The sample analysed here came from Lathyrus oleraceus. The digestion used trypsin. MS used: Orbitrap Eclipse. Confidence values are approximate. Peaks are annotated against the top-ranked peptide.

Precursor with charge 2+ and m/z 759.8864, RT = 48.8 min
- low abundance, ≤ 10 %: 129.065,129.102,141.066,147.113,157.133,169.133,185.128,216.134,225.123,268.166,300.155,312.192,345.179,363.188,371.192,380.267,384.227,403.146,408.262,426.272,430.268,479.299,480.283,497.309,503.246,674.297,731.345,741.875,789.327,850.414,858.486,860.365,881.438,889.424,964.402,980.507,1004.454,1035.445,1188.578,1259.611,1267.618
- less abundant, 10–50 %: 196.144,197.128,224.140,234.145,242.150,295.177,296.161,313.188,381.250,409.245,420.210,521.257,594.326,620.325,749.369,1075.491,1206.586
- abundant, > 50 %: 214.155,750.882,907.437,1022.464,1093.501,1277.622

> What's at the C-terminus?
Lysine, i.e. K.

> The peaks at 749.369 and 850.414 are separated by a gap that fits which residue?
Gap: 101.045 | Match: threonine (T) | Residue mass: 101.048

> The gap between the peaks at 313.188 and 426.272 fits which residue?
The match is leucine or isoleucine (L/I): gap 113.084, residue mass 113.084.

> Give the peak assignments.
147.113 = y1+ +K | 234.145 = y2+ +S | 363.188 = y3+ +E | 420.210 = y4+ +G | 521.257 = y5+ +T | 620.325 = y6+ +V | 749.369 = y7+ +E | 850.414 = y8+ +T | 907.437 = y9+ +G | 1022.464 = y10+ +D | 1093.501 = y11+ +A | 1206.586 = y12+ +L | 1277.622 = y13+ +A | 242.150 = b2+ +QL | 313.188 = b3+ +A | 426.272 = b4+ +L | 497.309 = b5+ +A | 129.102 = y1-H2O+ | 216.134 = y2-H2O+ | 345.179 = y3-H2O+ | 503.246 = y5-H2O+ | 889.424 = y9-H2O+ | 1004.454 = y10-H2O+ | 1075.491 = y11-H2O+ | 1188.578 = y12-H2O+ | 1259.611 = y13-H2O+ | 224.140 = b2-H2O+ | 225.123 = b2-NH3+ | 295.177 = b3-H2O+ | 296.161 = b3-NH3+ | 408.262 = b4-H2O+ | 409.245 = b4-NH3+ | 479.299 = b5-H2O+ | 480.283 = b5-NH3+ | 594.326 = b6-H2O+ | 881.438 = b9-H2O+ | 980.507 = b10-H2O+ | 1267.618 = b13-H2O+ | 214.155 = a2+ | 750.882 = precursor-H2O++ | 157.133 = int(LA-CO) | 185.128 = int(LA) | 300.155 = int(LAD) | 371.192 = int(ALAD) | 403.146 = int(DGTE)

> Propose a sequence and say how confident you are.
QLALADGTEVTGESK (near certain, 99%)

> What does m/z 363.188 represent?
Identity of m/z 363.188: y3+ - the last 3 residues (ESK), charge 1+.

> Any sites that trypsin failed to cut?
No missed cleavages.